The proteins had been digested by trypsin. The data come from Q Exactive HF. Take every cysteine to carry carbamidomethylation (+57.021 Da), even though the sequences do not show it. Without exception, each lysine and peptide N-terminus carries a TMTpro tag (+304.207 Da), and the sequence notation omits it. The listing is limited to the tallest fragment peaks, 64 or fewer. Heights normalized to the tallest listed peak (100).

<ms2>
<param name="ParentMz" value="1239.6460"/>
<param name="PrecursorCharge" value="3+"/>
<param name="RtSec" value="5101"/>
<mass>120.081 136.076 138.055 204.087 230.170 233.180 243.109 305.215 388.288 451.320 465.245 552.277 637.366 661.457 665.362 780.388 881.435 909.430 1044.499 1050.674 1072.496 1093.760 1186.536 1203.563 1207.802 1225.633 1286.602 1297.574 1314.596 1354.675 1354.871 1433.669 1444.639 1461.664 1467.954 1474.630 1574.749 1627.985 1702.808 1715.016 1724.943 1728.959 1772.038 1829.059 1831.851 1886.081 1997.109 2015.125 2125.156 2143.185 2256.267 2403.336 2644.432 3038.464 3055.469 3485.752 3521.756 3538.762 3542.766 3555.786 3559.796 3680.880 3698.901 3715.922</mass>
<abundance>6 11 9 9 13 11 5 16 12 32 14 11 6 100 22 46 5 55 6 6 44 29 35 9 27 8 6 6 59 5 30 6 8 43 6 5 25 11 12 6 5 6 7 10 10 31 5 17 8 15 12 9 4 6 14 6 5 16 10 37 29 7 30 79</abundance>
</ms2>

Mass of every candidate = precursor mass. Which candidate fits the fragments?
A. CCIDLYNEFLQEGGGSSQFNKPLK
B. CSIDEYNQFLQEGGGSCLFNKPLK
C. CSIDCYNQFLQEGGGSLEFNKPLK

The answer is B. Matched b and y ions by option: 6 for A, 27 for B and 9 for C.

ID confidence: 0.99
Peak annotations:
immonium F 120.081
immonium Y 136.076
NQ internal 243.109
whole tag 305.215
y(1) 451.320
b(1) 465.245
b(2) 552.277
a(3) 637.366
y(3) 661.457
b(3) 665.362
b(4) 780.388
a(5) 881.435
b(5) 909.430
a(6) 1044.499
b(6) 1072.496
y(4) 1093.760
b(7) 1186.536
y(5) 1207.802
a(8) 1286.602
b(8)-NH3 1297.574
b(8) 1314.596
y(6) 1354.871
a(9) 1433.669
b(9)-NH3 1444.639
b(9) 1461.664
y(7) 1467.954
b(10) 1574.749
y(8) 1627.985
b(11) 1702.808
y(9) 1715.016
y(10) 1772.038
y(11) 1829.059
b(12) 1831.851
y(12) 1886.081
y(13)-H2O 1997.109
y(13) 2015.125
y(14)-H2O 2125.156
y(14) 2143.185
y(15) 2256.267
y(16) 2403.336
b(21)-H2O 3038.464